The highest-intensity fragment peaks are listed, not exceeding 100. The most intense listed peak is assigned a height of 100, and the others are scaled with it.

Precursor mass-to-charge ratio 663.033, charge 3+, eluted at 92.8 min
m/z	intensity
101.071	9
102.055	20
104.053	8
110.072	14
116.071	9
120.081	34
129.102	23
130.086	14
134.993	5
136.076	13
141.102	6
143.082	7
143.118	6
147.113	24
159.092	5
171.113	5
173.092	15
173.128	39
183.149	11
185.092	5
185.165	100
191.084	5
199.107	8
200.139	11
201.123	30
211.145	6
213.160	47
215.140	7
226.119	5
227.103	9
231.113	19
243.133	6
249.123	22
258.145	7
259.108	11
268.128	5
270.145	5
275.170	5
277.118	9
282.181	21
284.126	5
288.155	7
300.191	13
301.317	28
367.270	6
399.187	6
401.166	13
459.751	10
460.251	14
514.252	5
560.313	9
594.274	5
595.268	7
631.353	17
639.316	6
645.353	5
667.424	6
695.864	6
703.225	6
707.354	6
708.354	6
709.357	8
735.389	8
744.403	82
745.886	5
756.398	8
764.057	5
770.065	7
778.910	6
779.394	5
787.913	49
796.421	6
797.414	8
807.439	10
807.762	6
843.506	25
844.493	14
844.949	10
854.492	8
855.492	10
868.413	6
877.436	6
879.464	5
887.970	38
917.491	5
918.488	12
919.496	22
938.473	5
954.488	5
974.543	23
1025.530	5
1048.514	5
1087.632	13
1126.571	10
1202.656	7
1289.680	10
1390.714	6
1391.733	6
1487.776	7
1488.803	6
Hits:
1. VLSLSPTSDLMVIAREQK, probability 0.99
Modified residues: none; Cleavages seen: 14 of 17; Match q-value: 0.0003; From protein: Rab3 GTPase-activating protein non-catalytic subunit (Rab3gap2, Q8BMG7); Cleavage: one end was not made by the enzyme; Order not fixed by the main ion series: V1-L2, V12-I13, R15-E16
Labelled peaks:
m/z 101.071: immonium Q
m/z 102.055: immonium E
m/z 104.053: immonium M
m/z 129.102: y1-H2O
m/z 130.086: y1-NH3
m/z 147.113: y1
m/z 171.113: int PT-CO
m/z 173.128: int LS-CO
m/z 185.092: int SP
m/z 185.165: a2
m/z 199.107: int PT
m/z 201.123: int LS
m/z 213.160: b2
m/z 258.145: y2-NH3
m/z 270.145: int SLS-H2O
m/z 275.170: y2
m/z 282.181: b3-H2O
m/z 288.155: int SLS
m/z 300.191: b3
m/z 401.166: int PTSD
m/z 514.252: int PTSDL
m/z 560.313: y4
m/z 631.353: y5
m/z 645.353: y11++
m/z 695.864: y12++
m/z 735.389: y13-H2O++
m/z 744.403: y13++
m/z 778.910: y14-H2O++
m/z 779.394: y14-NH3++
m/z 787.913: y14++
m/z 843.506: y7
m/z 879.464: y16-NH3++
m/z 887.970: y16++
m/z 974.543: y8
m/z 1087.632: y9
m/z 1126.571: b11-H2O
m/z 1202.656: y10
m/z 1289.680: y11
m/z 1390.714: y12
m/z 1487.776: y13

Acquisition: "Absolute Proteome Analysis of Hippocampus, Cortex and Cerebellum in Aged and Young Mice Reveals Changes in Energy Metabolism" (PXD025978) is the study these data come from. The biological source of the sample is Mus musculus. The sample: strain: C57BL/10J; extract: SDS lysate, MED FASP LysC and trypsin digest. Protease: trypsin. Precursors were fragmented using HCD; instrument: Q Exactive HF.